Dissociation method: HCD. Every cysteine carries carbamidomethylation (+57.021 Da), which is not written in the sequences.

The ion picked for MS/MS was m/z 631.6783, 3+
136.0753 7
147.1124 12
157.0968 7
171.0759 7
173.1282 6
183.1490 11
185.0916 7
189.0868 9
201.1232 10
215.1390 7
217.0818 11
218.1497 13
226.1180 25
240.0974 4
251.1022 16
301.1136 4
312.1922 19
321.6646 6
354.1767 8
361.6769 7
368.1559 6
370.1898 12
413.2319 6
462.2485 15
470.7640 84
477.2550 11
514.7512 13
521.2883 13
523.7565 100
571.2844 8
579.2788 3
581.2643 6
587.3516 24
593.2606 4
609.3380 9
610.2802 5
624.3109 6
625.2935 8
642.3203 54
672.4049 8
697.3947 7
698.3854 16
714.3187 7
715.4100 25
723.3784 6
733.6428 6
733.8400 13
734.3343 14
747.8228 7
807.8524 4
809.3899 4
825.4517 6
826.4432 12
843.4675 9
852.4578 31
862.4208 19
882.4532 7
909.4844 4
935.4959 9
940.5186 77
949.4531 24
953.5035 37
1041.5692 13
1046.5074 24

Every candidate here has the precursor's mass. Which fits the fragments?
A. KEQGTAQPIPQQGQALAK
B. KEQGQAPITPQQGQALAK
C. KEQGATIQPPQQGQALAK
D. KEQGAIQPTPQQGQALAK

B, namely KEQGQAPITPQQGQALAK. The matched b and y ions number 9 for A, 16 for B, 9 for C and 12 for D.

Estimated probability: 0.99
Explained peaks:
| m/z | ion |
|---|---|
| 147.1124 | y(1)+ |
| 218.1497 | y(2)+ |
| 587.3516 | y(6)+ |
| 715.4100 | y(7)+ |
| 843.4675 | y(8)+ |
| 940.5186 | y(9)+ |
| 470.7640 | y(9)++ |
| 1041.5692 | y(10)+ |
| 521.2883 | y(10)++ |
| 571.2844 | b(5)+ |
| 642.3203 | b(6)+ |
| 321.6646 | b(6)++ |
| 370.1898 | b(7)++ |
| 852.4578 | b(8)+ |
| 953.5035 | b(9)+ |
| 477.2550 | b(9)++ |
| 201.1232 | y(2)-NH3+ |
| 698.3854 | y(7)-NH3+ |
| 826.4432 | y(8)-NH3+ |
| 462.2485 | y(9)-NH3++ |
| 185.0916 | b(3)-NH3++ |
| 624.3109 | b(6)-H2O+ |
| 625.2935 | b(6)-NH3+ |
| 361.6769 | b(7)-NH3++ |
| 935.4959 | b(9)-H2O+ |
| 215.1390 | internal IT |
| 226.1180 | internal PQ |
| 312.1922 | internal PIT |
| 354.1767 | internal PQQ |